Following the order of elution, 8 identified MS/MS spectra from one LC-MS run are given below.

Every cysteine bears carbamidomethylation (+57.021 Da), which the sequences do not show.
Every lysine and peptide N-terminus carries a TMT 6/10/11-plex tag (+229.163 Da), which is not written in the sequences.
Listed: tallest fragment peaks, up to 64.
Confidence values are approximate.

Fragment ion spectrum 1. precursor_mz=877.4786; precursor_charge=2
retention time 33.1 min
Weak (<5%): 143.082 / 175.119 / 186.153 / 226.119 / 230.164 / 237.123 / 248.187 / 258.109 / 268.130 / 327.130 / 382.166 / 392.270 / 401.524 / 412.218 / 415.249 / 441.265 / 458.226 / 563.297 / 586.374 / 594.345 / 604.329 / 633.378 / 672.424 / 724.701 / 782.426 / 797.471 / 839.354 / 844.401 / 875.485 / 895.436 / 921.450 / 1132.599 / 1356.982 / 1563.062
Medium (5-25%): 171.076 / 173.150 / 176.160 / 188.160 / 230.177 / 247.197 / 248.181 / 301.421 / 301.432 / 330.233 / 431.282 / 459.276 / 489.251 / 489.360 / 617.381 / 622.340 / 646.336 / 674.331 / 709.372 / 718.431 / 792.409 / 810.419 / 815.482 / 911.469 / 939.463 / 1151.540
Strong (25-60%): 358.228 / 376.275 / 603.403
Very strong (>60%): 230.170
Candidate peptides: {"QTYSTEPN[+0.9840]NLK": "99%"}
Calculated mass: 1752.9300 Da
Bonds covered: 10 of 10
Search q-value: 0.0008
Explained peaks:
y1 376.28
y2 489.36
y3 603.40
y4 718.43
y5 815.48
y8 1132.60
b1 358.23
b2 459.28
b3 622.34
b4 709.37
b5 810.42
b6 939.46
b8 1151.54
y3-NH3 586.37
b2-H2O 441.27
b3-H2O 604.33
b5-H2O 792.41
b6-H2O 921.45
a1 330.23
a2 431.28
a3 594.35
a5 782.43
a6 911.47
internal PN[+0.9840]N 327.13
whole tag 230.17

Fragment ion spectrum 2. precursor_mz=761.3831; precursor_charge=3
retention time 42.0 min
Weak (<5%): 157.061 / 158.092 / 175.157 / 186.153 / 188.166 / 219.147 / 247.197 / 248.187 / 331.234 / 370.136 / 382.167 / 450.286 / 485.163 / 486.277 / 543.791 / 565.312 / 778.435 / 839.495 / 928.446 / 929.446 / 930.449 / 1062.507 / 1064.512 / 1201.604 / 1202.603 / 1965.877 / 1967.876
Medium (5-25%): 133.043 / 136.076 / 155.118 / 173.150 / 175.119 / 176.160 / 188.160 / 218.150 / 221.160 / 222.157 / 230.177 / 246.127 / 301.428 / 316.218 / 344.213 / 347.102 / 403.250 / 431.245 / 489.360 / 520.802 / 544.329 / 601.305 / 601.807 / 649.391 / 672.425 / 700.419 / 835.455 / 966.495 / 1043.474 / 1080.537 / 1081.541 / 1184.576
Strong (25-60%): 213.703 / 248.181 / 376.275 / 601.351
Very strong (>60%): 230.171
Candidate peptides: {"NSLGVRDDDNMGECLK isolated at M+1": "98%"}
Calculated mass: 2280.1244 Da
Bonds covered: 14 of 15
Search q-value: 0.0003
Explained peaks:
y1 376.28
y2 489.36
y3 649.39
y4 778.44
y5 835.46
y6 966.50
y7 1080.54
b1 344.21
b2 431.25
b3 544.33
b4 601.35
b5 700.42
b7++ 486.28
b8++ 543.79
b9 1201.60
b9++ 601.31
b6-NH3 839.50
b9-NH3 1184.58
a1 316.22
a2 403.25
a5 672.43
internal GEC 347.10
immonium C(cam) 133.04
whole tag 230.17
b9++ isotope 601.81
y7 isotope 1081.54
b9 isotope 1202.60

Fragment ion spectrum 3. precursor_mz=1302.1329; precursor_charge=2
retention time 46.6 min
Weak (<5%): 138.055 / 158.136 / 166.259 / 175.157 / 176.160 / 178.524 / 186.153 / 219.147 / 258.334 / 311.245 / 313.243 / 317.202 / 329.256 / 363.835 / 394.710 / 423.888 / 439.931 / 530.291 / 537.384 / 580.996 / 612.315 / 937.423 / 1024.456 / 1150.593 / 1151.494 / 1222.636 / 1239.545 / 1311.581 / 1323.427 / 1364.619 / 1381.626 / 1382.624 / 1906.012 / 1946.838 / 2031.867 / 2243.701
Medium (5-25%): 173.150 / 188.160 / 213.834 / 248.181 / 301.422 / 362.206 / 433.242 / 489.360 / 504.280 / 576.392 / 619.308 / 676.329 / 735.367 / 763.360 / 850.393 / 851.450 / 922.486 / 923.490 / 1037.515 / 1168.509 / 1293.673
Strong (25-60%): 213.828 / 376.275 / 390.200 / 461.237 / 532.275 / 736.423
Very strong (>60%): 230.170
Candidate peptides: {"CAASGSSSSGSAAAALDADCSLK isolated at M+1": "99%"}
Calculated mass: 2601.2416 Da
Bonds covered: 20 of 22
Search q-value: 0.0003
Explained peaks:
y1 376.28
y2 489.36
y3 576.39
y4 736.42
y5 851.45
y6 922.49
y7 1037.52
y8 1150.59
b1 390.20
b2 461.24
b3 532.28
b4 619.31
b5 676.33
b6 763.36
b7 850.39
b8 937.42
b9 1024.46
b11 1168.51
b12 1239.55
b14 1381.63
a1 362.21
a2 433.24
a3 504.28
a6 735.37
whole tag 230.17
y6 isotope 923.49
b14 isotope 1382.62

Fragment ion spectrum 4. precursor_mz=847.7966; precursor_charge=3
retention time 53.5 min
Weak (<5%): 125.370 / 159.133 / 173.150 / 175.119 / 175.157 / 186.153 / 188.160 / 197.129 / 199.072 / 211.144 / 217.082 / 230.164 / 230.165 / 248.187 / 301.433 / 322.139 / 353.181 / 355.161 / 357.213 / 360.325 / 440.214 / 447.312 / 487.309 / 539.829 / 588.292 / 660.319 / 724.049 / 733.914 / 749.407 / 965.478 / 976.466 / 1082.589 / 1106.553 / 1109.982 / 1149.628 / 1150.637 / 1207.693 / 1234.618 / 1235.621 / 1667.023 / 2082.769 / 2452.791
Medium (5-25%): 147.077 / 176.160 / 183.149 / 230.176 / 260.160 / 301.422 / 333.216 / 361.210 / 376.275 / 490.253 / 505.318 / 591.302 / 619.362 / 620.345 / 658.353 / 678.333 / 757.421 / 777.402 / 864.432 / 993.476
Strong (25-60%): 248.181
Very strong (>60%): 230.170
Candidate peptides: {"METSVSEIQVETKDEK isolated at M+1": "98%"}
Calculated mass: 2539.3660 Da
Bonds covered: 14 of 15
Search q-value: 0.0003
Explained peaks:
y1 376.28
y2 505.32
y3 620.35
y5++ 539.83
y6 1207.69
b1 361.21
b2 490.25
b3 591.30
b4 678.33
b5 777.40
b6 864.43
b7 993.48
b8 1106.55
b9 1234.62
y2-H2O 487.31
b4-H2O 660.32
a1 333.22
a5 749.41
a7 965.48
whole tag 230.17
b9 isotope 1235.62

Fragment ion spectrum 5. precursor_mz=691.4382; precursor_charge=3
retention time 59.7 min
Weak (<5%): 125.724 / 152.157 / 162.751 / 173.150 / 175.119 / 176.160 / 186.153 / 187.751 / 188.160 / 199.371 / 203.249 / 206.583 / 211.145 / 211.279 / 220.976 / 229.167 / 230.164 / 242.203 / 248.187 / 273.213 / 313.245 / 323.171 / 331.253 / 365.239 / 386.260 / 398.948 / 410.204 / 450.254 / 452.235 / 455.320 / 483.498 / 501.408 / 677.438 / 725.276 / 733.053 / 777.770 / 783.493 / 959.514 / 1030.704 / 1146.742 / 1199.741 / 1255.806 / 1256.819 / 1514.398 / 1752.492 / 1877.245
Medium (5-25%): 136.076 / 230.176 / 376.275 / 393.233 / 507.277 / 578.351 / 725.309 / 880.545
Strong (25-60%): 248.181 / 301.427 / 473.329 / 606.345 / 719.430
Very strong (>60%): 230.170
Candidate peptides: {"YGGVLPPQSLKPK isolated at M+1": "98%"}
Calculated mass: 2070.2810 Da
Bonds covered: 9 of 12
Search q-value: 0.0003
Explained peaks:
y1 376.28
y2 473.33
y5 1030.70
y7 1255.81
b1 393.23
b2 450.25
b3 507.28
b4 606.35
b5 719.43
y2-H2O 455.32
a1 365.24
a4 578.35
internal PPQ 323.17
internal PPQS 410.20
internal PQSLK 783.49
internal PPQSLK 880.55
immonium Y 136.08
whole tag 230.17
y7 isotope 1256.82

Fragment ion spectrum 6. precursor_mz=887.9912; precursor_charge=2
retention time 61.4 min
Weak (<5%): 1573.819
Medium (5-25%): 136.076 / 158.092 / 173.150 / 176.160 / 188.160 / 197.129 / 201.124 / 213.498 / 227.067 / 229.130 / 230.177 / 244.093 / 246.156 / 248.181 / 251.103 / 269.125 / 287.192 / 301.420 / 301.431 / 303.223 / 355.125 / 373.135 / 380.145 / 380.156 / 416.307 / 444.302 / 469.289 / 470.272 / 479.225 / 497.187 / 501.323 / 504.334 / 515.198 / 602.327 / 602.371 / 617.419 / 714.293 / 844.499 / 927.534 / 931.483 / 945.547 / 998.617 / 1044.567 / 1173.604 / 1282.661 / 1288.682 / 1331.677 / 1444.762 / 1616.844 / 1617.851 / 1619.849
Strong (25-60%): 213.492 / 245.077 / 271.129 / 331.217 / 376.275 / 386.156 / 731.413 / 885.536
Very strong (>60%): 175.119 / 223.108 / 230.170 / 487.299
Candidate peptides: {"TLGTEITVEDQLAR": "99%"}
Calculated mass: 1773.9675 Da
Bonds covered: 11 of 13
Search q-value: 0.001
Specificity: one end was not made by the enzyme
Explained peaks:
y1 175.12
y2 246.16
y4 487.30
y5 602.33
y8 931.48
y9 1044.57
y10 1173.60
y12 1331.68
y13 1444.76
b1 331.22
b2 444.30
b3 501.32
b4 602.37
b5 731.41
b6 844.50
b7 945.55
b10 1288.68
y1-NH3 158.09
y2-NH3 229.13
y4-H2O 469.29
y4-NH3 470.27
b7-H2O 927.53
a1 303.22
a2 416.31
internal EDQ-H2O 355.13
internal EDQ 373.14
whole tag 230.17

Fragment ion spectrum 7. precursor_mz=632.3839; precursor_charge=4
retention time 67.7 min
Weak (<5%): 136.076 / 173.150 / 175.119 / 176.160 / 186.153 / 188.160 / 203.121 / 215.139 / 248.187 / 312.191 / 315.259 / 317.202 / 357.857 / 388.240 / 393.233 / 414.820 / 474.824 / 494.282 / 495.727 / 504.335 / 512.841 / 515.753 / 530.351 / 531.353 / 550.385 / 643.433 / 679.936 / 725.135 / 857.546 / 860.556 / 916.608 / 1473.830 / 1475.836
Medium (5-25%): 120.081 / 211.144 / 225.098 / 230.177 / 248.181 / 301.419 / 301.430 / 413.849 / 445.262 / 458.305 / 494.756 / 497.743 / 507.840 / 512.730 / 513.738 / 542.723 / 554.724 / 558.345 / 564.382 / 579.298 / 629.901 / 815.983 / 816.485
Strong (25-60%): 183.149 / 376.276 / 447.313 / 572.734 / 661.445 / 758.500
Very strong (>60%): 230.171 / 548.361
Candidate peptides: {"SAGIKVIMVTGDHPITAK isolated at M+1": "99%"}
Calculated mass: 2524.5020 Da
Bonds covered: 14 of 17
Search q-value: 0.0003
Explained peaks:
y1 376.28
y2 447.31
y3 548.36
y4 661.45
y5 758.50
b1 317.20
b2 388.24
b3 445.26
b4 558.35
b5++ 458.31
b6++ 507.84
b7++ 564.38
b8++ 629.90
b12++ 815.98
y3-H2O 530.35
y4-H2O 643.43
internal PI-CO 183.15
internal PI 211.14
internal IT 215.14
internal PIT 312.19
whole tag 230.17
y3-H2O isotope 531.35
b12++ isotope 816.49

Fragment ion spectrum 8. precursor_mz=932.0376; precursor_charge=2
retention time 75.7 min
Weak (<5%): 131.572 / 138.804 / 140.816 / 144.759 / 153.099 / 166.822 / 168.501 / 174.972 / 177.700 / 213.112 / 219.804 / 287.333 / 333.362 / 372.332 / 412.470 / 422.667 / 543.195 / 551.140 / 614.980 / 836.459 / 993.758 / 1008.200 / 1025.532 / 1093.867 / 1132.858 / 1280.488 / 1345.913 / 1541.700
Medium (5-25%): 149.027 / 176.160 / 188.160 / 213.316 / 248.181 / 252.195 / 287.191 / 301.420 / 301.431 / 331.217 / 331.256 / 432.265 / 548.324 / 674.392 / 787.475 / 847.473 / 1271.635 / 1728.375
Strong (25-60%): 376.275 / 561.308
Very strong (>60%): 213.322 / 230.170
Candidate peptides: {"TTEILLDGEIGDK isolated at M+1": "99%"}
Calculated mass: 1861.0450 Da
Bonds covered: 8 of 12
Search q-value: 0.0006
Explained peaks:
y1 376.28
y3 548.32
y6 847.47
b1 331.22
b2 432.27
b3 561.31
b4 674.39
b5 787.48
whole tag 230.17

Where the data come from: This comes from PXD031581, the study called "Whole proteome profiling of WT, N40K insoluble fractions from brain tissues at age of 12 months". The material is from Mus musculus. Sample conditions: run type: fraction series; material: hippocampus; time: 12 months of age; extract: RIPA-insoluble fraction (8 M urea, 2% SDS); tmt mix: wild type and N40K transgenic; fraction: 33. Enzymatic digestion was performed using trypsin. Instrument: Q Exactive HF, HCD.